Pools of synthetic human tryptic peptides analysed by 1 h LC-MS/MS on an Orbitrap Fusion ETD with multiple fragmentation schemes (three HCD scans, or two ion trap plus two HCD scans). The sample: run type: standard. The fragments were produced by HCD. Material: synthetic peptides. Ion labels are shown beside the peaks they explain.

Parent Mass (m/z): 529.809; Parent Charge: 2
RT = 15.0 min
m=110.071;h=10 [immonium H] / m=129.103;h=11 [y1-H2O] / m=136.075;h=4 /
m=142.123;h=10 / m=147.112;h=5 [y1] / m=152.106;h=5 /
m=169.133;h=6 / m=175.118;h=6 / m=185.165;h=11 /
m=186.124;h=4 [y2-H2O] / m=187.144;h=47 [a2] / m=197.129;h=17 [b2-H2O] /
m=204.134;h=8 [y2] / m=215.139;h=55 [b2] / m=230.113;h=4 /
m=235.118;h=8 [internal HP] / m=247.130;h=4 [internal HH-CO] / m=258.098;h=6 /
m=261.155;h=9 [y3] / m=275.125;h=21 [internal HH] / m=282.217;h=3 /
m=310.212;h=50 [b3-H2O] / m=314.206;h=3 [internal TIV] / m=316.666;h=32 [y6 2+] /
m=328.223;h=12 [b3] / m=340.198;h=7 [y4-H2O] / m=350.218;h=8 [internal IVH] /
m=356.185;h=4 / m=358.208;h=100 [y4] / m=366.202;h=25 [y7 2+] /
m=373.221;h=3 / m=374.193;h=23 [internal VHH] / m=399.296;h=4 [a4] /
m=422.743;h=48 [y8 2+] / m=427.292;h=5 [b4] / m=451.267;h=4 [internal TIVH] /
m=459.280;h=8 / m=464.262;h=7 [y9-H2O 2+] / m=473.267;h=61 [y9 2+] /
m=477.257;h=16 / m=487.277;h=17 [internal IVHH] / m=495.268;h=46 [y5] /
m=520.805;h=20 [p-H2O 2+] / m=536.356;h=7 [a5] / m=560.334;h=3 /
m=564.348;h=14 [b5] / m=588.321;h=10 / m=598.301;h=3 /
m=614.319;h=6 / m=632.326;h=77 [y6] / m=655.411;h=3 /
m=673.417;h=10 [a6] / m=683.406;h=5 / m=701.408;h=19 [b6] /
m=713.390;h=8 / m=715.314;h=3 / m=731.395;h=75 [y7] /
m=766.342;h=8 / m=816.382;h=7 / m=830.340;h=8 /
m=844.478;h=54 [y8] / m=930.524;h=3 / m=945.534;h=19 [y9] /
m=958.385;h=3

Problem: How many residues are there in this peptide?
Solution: Length: 10 residues.

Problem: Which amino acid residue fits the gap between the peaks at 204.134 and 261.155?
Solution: With a residue mass of 57.021, glycine (G) matches the gap of 57.021.

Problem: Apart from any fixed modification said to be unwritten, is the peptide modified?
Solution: No, there is none to report.

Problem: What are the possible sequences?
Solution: LTIVHHPGGK [near certain, 99%]

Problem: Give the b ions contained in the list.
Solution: b2, b3, b4, b5 and b6.